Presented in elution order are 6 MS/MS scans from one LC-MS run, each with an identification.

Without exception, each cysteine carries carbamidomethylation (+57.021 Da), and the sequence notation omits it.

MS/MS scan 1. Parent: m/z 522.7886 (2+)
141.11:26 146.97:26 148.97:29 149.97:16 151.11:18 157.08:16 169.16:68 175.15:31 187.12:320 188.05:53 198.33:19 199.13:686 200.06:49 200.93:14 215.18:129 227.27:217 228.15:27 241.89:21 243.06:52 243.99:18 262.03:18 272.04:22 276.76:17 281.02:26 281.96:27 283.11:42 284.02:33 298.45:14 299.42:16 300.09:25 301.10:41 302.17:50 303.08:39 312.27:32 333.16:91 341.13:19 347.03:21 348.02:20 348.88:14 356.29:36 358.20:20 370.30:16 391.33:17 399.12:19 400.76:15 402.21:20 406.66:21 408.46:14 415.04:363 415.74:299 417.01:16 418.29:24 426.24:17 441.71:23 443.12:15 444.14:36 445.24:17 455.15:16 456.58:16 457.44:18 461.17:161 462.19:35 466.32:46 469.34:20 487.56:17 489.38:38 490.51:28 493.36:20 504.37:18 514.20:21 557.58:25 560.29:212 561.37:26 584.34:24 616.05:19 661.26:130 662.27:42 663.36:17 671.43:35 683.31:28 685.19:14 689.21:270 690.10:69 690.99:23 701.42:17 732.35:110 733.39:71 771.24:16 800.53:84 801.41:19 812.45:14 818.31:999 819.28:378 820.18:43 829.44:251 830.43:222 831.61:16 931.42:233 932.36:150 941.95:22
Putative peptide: ILEEVQSAR
Reliability: almost certain
Bonds covered: 7 of 8; Protein match: Efflux ABC transporter, permease protein (HMPREF0389_01453, D6GTL5); Order not fixed by the main ion series: S7-A8
Peaks accounted for: y7 (818.31), a2 (199.13), y7 13C (819.28), y6 (689.21), y8 (931.42), b2 (227.27), y5 (560.29), y4 (461.17), y8 13C (932.36), y3 (333.16), y6 13C (690.10), y4-NH3 (444.14), b3 (356.29), y4 13C (462.19), y1 (175.15), y5 13C (561.37), b5 (584.34)

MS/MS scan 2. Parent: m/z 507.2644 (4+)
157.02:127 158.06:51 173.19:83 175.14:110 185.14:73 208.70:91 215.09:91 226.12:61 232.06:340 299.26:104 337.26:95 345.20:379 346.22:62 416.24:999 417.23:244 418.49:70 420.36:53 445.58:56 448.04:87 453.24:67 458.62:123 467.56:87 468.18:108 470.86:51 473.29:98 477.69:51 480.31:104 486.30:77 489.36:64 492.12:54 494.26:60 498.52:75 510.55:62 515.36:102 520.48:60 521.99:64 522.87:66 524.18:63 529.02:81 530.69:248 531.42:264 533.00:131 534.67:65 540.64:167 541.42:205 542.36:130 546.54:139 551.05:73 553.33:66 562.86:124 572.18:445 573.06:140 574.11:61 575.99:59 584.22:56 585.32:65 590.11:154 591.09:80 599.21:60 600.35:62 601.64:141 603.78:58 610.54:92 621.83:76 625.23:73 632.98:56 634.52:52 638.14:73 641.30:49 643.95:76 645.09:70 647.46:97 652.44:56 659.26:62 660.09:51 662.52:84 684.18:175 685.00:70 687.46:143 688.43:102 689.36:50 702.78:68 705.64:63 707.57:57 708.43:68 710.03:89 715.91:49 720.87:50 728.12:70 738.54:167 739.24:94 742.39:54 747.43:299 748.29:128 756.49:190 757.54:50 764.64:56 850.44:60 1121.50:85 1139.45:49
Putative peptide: EDKPEFVHTLNGSGVAIGR
Reliability: almost certain
Bonds covered: 9 of 18; Protein match: Serine--tRNA ligase (serS, D6GTM0); Order not fixed by the main ion series: E1-E5, F6-H8, T9-G12
Peaks accounted for: y4 (416.24), y6 (572.18), y3 (345.20), y2 (232.06), b14-H2O++ (747.43), y4 13C (417.23), b14++ (756.49), b12++ (684.18), y6 13C (573.06), y1-H2O (157.02), y1 (175.14), y5 (515.36), y2-NH3 (215.09), y4++ (208.70), y3++ (173.19), y11++ (522.87), y7 (659.26), b5 (599.21)

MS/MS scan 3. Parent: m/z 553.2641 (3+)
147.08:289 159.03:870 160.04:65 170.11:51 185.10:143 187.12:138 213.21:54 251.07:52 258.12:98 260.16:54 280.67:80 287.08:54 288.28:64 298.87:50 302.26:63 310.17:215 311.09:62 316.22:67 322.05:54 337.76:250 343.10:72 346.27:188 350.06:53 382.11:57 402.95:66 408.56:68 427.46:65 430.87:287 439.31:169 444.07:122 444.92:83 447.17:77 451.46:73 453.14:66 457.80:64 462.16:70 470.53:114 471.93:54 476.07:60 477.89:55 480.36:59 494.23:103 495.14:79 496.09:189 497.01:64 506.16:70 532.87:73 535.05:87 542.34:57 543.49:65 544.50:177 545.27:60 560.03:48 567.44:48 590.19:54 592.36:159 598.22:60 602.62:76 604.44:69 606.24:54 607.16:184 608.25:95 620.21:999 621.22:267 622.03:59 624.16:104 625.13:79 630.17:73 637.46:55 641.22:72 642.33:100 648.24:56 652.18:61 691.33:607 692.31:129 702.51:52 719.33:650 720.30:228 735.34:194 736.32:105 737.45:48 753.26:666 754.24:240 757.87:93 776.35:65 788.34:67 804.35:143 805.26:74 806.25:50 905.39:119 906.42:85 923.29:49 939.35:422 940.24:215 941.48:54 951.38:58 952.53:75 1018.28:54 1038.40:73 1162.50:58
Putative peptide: FRDSNVWEQWYK
Reliability: almost certain
Bonds covered: 8 of 11; Protein match: N-acetyl-gamma-glutamyl-phosphate reductase (argC, D6GTX7); Order not fixed by the main ion series: F1-S4
Peaks accounted for: b5 or y9++ (620.21), immonium W (159.03), y5 (753.26), b6 (719.33), y6 (939.35), y1 (147.08), y5 13C (754.24), b6 13C (720.30), y2 (310.17), y6 13C (940.24), y5-H2O (735.34), y3 (496.09), y4-NH3 (607.16), b7 (905.39), y6++ (470.53), y5-H2O 13C (736.32), y4 (624.16), y4-NH3 13C (608.25), b7 13C (906.42), y7 (1038.40), b4 (506.16), b7++ (453.14), y3 13C (497.01), b9 (1162.50), b2-NH3 (287.08), y4-H2O (606.24)

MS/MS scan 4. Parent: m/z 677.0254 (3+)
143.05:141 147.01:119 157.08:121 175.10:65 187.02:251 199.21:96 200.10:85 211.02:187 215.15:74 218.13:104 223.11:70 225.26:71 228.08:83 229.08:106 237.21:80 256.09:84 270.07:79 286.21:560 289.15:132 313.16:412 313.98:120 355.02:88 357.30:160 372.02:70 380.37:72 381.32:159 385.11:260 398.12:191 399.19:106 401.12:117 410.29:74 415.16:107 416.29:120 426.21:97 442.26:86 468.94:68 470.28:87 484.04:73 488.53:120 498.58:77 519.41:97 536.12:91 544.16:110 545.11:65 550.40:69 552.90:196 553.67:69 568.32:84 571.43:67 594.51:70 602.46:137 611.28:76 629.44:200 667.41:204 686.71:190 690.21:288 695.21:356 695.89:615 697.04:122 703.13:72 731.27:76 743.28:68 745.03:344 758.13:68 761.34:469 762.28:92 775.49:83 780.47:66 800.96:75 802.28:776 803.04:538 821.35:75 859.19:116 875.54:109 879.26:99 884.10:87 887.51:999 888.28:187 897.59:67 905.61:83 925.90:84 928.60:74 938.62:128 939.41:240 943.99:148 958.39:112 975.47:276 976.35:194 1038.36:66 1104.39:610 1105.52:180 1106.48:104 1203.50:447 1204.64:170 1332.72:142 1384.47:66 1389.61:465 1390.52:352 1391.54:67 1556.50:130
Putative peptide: AAIGIDVGEVETIAHYTAAK
Reliability: almost certain
Bonds covered: 15 of 19; Protein match: CoA-substrate-specific enzyme activase (HMPREF0389_01193, D6GSV6); Order not fixed by the main ion series: T12-I13, H15-T17
Peaks accounted for: y17++ (887.51), y15++ (802.28), y10 (1104.39), y7 (761.34), y13 (1389.61), y11 (1203.50), b4 (313.16), y13++ (695.21), y13 13C (1390.52), y14++ (745.03), y6 (690.21), y9 (975.47), y10++ (552.90), y9 13C (976.35), y10 13C (1105.52), y11 13C (1204.64), y7++ (381.32), y18++ (943.99), y12 (1332.72), b2 (143.05), y11++ (602.46), y3 (289.15), y1 (147.01), y16++ (859.19), y9-NH3 (958.39), y2 (218.13), b5 (426.21), y7 13C (762.28), y5-NH3 (536.12), b3 (256.09), a3 (228.08), y7-H2O (743.28)

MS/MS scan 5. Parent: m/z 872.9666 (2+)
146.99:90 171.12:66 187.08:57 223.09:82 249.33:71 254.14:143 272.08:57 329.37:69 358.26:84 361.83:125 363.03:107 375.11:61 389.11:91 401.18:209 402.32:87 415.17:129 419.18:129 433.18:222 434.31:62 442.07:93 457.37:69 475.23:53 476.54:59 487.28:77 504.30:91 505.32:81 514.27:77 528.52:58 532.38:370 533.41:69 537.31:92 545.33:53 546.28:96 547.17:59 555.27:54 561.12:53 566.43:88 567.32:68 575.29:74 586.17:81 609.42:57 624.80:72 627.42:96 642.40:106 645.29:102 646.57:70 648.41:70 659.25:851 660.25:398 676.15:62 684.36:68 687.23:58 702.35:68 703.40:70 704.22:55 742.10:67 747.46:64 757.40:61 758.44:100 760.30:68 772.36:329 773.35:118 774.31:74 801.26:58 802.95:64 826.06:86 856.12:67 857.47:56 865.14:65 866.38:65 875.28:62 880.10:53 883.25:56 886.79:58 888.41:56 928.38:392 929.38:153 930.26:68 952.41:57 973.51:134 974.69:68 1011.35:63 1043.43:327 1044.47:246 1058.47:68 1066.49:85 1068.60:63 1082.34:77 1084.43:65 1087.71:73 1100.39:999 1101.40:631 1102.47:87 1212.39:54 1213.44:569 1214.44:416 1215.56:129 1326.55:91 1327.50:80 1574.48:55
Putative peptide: AVTFLIGDGVIPSNEGR
Reliability: almost certain
Bonds covered: 10 of 16; Protein match: Alanine--tRNA ligase (alaS, D6GRR3); Order not fixed by the main ion series: A1-V2, G9-V10, P12-S13, N14-R17
Peaks accounted for: y11 (1100.39), y6 (659.25), y11 13C (1101.40), y12 (1213.44), y12 13C (1214.44), y6 13C (660.25), y9 (928.38), b5 (532.38), y7 (772.36), y10 (1043.43), y10 13C (1044.47), b4-H2O (401.18), y9 13C (929.38), b3-H2O (254.14), b10 (973.51), b4 (419.18), y7 13C (773.35), b6 (645.29), b6-H2O (627.42), a5 (504.30), y13 (1326.55), y13 13C (1327.50), b5-H2O (514.27), b5 13C (533.41), b7-H2O (684.36), b7 (702.35), b10 13C (974.69), b2 (171.12), b11-H2O (1068.60), b3 (272.08), y4 (475.23)

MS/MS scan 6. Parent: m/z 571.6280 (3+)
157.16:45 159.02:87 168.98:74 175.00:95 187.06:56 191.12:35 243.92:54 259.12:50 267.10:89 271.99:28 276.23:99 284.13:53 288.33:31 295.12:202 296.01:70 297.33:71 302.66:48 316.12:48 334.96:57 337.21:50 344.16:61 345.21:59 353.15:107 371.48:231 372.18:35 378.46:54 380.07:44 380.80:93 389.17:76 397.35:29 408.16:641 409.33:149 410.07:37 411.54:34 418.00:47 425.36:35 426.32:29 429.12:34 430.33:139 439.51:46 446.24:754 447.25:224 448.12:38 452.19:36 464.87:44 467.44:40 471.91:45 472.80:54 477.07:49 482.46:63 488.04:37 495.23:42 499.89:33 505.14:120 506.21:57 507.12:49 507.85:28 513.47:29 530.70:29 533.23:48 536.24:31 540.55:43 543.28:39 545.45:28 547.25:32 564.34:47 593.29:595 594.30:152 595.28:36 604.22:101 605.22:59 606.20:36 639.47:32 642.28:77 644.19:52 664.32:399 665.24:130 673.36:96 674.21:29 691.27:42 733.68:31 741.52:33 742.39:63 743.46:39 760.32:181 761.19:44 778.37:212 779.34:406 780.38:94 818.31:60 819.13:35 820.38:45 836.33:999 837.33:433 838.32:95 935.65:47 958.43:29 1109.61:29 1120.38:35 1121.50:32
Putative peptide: M(+15.99)FIPVSSVGDAFGLTR
Reliability: almost certain
Bonds covered: 14 of 15; Protein match: Copper amine oxidase domain protein (HMPREF0389_01225, D6GSY8); Order not fixed by the main ion series: M1-F2
Peaks accounted for: y8 (836.33), y4 (446.24), b3 (408.16), y5 (593.29), y8 13C (837.33), y7 (779.34), y6 (664.32), y4 13C (447.25), b7 (778.37), b2 (295.12), b7-H2O (760.32), y5 13C (594.30), b3 13C (409.33), b8-H2O++ (430.33), y6 13C (665.24), b4 (505.14), b5 (604.22), y2 (276.23), b6-H2O (673.36), y1 (175.00), y7 13C (780.38), a2 (267.10), y3 (389.17), y2-NH3 (259.12), b7-H2O 13C (761.19), b6 (691.27), y3-NH3 (372.18), b6-H2O 13C (674.21)

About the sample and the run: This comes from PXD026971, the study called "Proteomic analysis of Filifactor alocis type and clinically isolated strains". Derived from Filifactor alocis. Plate-grown cells (FAA, anaerobic, 3 days) suspended in PBS, digested with PreOmics iST kit; nano-LC C18 (EASY-Spray) 110 min gradient, Orbitrap Fusion DDA, HCD ion trap MS/MS; pooled reference sample for Progenesis label-free quantification. Experimental condition: material: cells; medium: fastidious anaerobe agar; time: 3 days; extract: tryptic digest (PreOmics iST). The peptides result from digestion with trypsin. Spectra from Orbitrap Fusion, fragmentation method HCD. Fragments were measured at unit resolution, so match them within 0.5 m/z.